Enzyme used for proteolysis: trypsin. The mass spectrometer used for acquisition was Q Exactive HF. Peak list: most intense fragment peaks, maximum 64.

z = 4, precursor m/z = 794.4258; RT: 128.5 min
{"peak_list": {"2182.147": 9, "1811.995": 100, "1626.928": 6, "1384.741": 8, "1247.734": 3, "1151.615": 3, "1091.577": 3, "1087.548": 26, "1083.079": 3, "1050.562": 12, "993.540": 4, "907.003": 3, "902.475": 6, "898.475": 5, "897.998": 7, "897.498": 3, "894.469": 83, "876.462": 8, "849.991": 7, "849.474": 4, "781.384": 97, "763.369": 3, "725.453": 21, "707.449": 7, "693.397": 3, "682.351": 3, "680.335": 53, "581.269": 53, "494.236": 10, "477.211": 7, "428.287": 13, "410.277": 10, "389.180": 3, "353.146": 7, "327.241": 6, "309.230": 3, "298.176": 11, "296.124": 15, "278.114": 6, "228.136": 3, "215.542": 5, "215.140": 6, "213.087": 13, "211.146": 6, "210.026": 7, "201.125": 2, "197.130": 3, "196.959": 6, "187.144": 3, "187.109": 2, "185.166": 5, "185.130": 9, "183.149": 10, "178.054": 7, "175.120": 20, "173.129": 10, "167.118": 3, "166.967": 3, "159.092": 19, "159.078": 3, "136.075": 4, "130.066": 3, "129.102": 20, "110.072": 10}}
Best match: KVVTPLSPPTNLHLEANPDTGVLTVSW(kyn)ER (probable, 90%)
Monoisotopic mass: 3173.6721 Da
Observed mass: 3173.674 Da
Order taken from the database: K1-V3, P5-S7, P8-L12, H13-E15, P18-D19, W27-E28
Peak assignments: 110.072 [imm H] | 159.078 [internal TG] | 159.092 [imm W] | 173.129 [internal VT-CO] | 175.120 [y1] | 187.109 [internal VS] | 187.144 [internal LT-CO] | 197.130 [internal LT-H2O] | 201.125 [internal VT] | 211.146 [b2-NH3] | 213.087 [internal PD] | 215.140 [internal LT] | 228.136 [internal NL] | 278.114 [internal SW(kyn)] | 298.176 [internal VTP] | 309.230 [b3-H2O] | 327.241 [b3] | 410.277 [b4-H2O] | 428.287 [b4] | 477.211 [y3-NH3] | 494.236 [y3] | 581.269 [y4] | 680.335 [y5] | 682.351 [y12^2] | 707.449 [b7-H2O] | 725.453 [b7] | 763.369 [y6-H2O] | 781.384 [y6] | 849.474 [b16^2] | 876.462 [y7-H2O] | 894.469 [y7] | 897.498 [b17-H2O^2] | 897.998 [b17-NH3^2] | 993.540 [y8] | 1050.562 [y9] | 1083.079 [b21-NH3^2] | 1091.577 [b21^2] | 1151.615 [y10] | 1247.734 [b12] | 1626.928 [b15] | 1811.995 [b17] | 2182.147 [b21]